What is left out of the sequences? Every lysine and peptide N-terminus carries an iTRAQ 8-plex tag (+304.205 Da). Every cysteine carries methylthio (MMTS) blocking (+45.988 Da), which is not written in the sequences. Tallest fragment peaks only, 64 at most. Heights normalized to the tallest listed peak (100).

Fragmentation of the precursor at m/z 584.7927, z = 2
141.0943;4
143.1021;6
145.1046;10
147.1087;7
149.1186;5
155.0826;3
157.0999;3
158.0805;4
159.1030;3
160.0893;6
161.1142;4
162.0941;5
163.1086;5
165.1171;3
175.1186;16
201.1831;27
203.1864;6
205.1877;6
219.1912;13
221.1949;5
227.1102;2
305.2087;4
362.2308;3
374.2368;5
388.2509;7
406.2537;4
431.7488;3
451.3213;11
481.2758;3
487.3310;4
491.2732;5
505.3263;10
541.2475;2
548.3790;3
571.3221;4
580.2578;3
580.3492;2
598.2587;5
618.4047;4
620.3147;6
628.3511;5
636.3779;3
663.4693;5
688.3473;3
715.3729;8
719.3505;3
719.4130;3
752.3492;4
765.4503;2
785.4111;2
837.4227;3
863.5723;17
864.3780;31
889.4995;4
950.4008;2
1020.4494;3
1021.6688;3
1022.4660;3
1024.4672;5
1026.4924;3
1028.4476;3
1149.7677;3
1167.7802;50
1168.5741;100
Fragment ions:
175.1186,y(1)
571.3221,y(5)
628.3511,y(6)
715.3729,y(7)
541.2475,b(2)
598.2587,b(3)
752.3492,b(5)
580.2578,b(3)-H2O
1168.5741,precursor
First choice: CSGPGLER
Match probability: 90%
Mods: only the fixed ones | Precursor mass error: +2.2 ppm | Explained intensity: 29% | Bonds covered: 5 of 7 | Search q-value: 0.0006 | Protein: Filamin-A (FLNA, P21333) | Species: Homo sapiens | Precursor neutral mass: 1167.571 Da | Order taken from the database: P4-G5, L6-E7

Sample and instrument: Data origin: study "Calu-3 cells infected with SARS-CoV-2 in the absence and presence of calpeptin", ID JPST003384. Organism: Homo sapiens. Cell lysate proteins digested and fractionated (apparently cation exchange, CEX fractions); 85 min LC gradient on a TripleTOF 5600. Proteolysis: trypsin. Measured on TripleTOF 5600.